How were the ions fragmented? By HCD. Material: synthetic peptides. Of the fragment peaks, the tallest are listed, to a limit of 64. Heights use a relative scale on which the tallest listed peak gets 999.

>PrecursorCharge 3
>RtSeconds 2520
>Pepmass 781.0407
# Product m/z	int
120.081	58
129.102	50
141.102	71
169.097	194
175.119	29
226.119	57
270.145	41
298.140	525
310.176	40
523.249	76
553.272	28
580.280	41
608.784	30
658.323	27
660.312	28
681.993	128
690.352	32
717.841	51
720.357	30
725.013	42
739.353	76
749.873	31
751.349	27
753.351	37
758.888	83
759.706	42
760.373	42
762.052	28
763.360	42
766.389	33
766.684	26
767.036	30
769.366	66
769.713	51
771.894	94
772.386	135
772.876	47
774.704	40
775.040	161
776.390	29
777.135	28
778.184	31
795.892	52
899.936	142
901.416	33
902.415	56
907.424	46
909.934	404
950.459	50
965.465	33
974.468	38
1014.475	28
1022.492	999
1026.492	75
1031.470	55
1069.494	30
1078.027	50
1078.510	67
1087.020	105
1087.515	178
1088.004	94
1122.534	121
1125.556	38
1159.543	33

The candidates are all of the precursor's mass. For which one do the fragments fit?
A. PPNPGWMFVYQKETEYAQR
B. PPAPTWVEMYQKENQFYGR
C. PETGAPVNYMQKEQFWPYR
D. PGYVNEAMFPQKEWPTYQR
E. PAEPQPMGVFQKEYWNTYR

PAEPQPMGVFQKEYWNTYR, labeled E.

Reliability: 99%
Ions assigned: 1022.492 is y16++, 298.140 is b3, 909.934 is y14++, 169.097 is b2, 1087.515 is y17++ 13C, 775.040 is precursor-H2O+++, 681.993 is y16+++, 1122.534 is y18++, 1087.020 is y17++, 739.353 is y5, 523.249 is b5, 141.102 is a2, 1078.510 is y17-NH3++, 120.081 is immonium F, 226.119 is int. PQ, 902.415 is y6, 1031.470 is y7, 795.892 is y12++, 717.841 is y10++, 907.424 is b9, 725.013 is y17+++, 580.280 is y8++, 270.145 is a3, 965.465 is y15-NH3++, 1159.543 is y8, 901.416 is y14-NH3++, 720.357 is b13++, 175.119 is y1, 553.272 is y4, 751.349 is b7